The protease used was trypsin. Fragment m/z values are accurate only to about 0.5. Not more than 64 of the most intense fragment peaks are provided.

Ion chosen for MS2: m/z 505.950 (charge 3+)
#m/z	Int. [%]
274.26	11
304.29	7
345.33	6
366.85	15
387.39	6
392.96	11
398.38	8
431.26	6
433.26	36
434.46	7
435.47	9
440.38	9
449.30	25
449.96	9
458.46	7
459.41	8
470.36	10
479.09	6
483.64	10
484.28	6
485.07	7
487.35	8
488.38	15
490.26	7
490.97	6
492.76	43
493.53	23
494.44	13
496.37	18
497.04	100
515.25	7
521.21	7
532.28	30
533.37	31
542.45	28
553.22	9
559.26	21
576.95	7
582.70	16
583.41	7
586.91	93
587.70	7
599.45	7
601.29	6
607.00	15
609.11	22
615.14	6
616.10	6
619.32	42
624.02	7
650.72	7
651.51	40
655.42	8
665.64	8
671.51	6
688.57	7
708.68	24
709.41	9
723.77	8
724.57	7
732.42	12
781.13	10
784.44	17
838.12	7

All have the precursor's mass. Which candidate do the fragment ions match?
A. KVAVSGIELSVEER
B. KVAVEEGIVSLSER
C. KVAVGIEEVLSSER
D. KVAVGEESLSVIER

Candidate A.

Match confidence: very strong
Labelled peaks: 304.29 -> y2+ | 366.85 -> y6++ | 392.96 -> b8++ | 398.38 -> b4+ | 431.26 -> y7++ | 433.26 -> y3+ | 434.46 -> y3+ isotope | 440.38 -> b9-H2O++ | 449.30 -> b9++ | 492.76 -> b10++ | 515.25 -> y4-NH3+ | 532.28 -> y4+ | 533.37 -> b11-H2O++ | 542.45 -> b6+ or b11++ | 601.29 -> y5-H2O+ | 607.00 -> b12++ | 619.32 -> y5+ | 655.42 -> b7+ | 671.51 -> b13++ | 732.42 -> y6+ | 784.44 -> b8+